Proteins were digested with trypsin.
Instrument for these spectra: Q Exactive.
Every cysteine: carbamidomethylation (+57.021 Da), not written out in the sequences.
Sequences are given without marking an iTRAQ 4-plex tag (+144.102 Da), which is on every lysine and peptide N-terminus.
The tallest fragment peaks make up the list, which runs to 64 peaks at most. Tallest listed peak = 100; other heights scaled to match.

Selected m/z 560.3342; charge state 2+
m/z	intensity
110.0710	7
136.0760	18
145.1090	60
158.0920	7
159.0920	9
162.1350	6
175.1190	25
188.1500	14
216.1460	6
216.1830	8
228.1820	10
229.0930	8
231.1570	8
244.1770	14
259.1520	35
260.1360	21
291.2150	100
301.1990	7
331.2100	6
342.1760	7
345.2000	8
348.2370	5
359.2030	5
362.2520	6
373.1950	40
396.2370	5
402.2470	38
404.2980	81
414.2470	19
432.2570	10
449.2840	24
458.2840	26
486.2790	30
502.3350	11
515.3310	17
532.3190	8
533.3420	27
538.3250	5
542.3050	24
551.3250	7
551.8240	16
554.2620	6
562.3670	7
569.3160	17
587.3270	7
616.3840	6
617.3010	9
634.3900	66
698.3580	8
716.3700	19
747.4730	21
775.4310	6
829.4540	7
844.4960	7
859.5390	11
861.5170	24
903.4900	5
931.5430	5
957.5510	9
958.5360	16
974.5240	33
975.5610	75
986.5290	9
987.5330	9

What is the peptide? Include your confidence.
NNLTELK
Est. probability: 99%

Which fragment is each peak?
145.11 [cleaved tag], 231.16 [a1], 259.15 [b1], 291.22 [y1], 345.20 [a2], 373.20 [b2], 404.30 [y2], 458.28 [a3], 486.28 [b3], 515.33 [y3-H2O], 533.34 [y3], 551.33 [precursor-H2O²⁺], 551.82 [precursor-NH3²⁺], 569.32 [b4-H2O], 587.33 [b4], 616.38 [y4-H2O], 634.39 [y4], 698.36 [b5-H2O], 716.37 [b5], 747.47 [y5], 829.45 [b6], 844.50 [y6-NH3], 861.52 [y6]